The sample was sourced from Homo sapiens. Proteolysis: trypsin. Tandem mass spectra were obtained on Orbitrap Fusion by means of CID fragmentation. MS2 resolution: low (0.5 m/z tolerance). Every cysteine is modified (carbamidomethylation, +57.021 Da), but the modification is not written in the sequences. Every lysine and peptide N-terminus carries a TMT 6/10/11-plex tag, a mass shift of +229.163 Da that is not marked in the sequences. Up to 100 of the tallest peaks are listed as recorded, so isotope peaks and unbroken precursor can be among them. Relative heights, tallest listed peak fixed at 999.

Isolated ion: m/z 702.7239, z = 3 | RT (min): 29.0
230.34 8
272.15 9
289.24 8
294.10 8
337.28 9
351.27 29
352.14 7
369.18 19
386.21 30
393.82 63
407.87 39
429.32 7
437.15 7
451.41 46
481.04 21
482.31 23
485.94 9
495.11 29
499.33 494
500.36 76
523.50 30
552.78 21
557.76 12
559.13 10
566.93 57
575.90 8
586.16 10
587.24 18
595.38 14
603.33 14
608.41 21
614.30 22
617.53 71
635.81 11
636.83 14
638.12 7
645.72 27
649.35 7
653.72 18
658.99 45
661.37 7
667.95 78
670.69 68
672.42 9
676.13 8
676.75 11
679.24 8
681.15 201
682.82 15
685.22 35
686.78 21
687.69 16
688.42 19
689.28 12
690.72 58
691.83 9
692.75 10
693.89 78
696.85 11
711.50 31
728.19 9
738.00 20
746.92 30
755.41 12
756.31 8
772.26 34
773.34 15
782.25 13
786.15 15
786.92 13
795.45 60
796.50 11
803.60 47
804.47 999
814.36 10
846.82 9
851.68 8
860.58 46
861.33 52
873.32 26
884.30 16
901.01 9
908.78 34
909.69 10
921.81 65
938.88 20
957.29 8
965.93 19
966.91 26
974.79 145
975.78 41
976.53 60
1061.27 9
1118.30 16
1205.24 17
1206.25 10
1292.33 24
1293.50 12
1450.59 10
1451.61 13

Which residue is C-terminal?
Arginine, written R.

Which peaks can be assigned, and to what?
- 804.47: b12^2
- 499.33: y4
- 974.79: y9
- 667.95: b9^2
- 500.36: y4+i
- 617.53: b8^2
- 795.45: b12-H2O^2
- 566.93: b7^2
- 451.41: b4^2
- 658.99: b9-H2O^2
- 975.78: y9+i
- 407.87: b3^2
- 685.22: y6
- 772.26: y7
- 711.50: b10^2
- 523.50: b6^2
- 746.92: b11^2
- 386.21: y3
- 351.27: b2^2
- 873.32: y8
- 482.31: y4-NH3
- 614.30: y5
- 608.41: b8-H2O^2
- 738.00: b11-H2O^2
- 773.34: y7+i

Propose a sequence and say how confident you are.
KNISSGSTTSADLPNR [near certain, 99%]

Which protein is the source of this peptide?
Spindle and centriole-associated protein 1 (SPICE1, Q8N0Z3), residues 311 to 326.

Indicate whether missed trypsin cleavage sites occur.
Uncut after K1; total 1.

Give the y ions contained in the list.
y3, y4, y5, y6, y7, y8 and y9.